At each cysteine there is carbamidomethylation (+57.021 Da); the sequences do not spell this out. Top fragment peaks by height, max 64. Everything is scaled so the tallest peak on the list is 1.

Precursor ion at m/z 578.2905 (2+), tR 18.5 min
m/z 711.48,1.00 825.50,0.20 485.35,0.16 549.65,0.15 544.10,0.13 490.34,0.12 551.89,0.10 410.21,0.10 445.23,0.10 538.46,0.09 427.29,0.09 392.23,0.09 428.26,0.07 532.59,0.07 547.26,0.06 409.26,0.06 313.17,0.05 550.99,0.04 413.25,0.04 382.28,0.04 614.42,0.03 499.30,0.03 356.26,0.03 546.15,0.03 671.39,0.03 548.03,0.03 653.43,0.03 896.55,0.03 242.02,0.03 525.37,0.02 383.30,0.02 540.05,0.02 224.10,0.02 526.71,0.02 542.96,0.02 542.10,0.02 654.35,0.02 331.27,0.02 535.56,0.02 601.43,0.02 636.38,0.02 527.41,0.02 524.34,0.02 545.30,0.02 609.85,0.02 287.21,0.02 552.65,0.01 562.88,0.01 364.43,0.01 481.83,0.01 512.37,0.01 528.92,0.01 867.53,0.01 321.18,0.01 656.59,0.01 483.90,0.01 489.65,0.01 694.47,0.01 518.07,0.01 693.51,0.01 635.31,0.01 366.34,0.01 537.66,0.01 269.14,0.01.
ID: GTTANPEPVNR - 0.99
Modified residues: none; Formula: C47H78N16O18; Precursor mass error: -1.3 ppm; Bond coverage: 7 of 10
Fragment annotation: b4-H2O (313.17), y6 2+ (356.26), y7 2+ (413.25), b5-H2O (427.29), b5 (445.23), y4 (485.35), y9-H2O 2+ (490.34), y9 2+ (499.30), b6-NH3 (525.37), y10 2+ (549.65), y5 (614.42), b7-H2O (653.43), b7 (671.39), y6 (711.48), y7 (825.50), y8 (896.55)

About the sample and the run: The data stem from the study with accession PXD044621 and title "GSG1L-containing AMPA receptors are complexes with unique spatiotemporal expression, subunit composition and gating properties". Biological source: Rattus norvegicus. The study characterises AMPA receptor complexes containing the auxiliary subunit GSG1L in rat brain. GSG1L-containing complexes were affinity purified from solubilized brain membranes of wild-type rats with three anti-GSG1L antibodies, with GSG1L knockout brain as negative control, and co-purified proteins were quantified by LC-MS/MS. Conditions of this sample: material: brain membranes; extract: affinity purified protein complexes, in-gel tryptic digest. Digest: trypsin. MS/MS acquired on LTQ Orbitrap Elite. Fragment masses are of low resolution, good to about 0.5 m/z.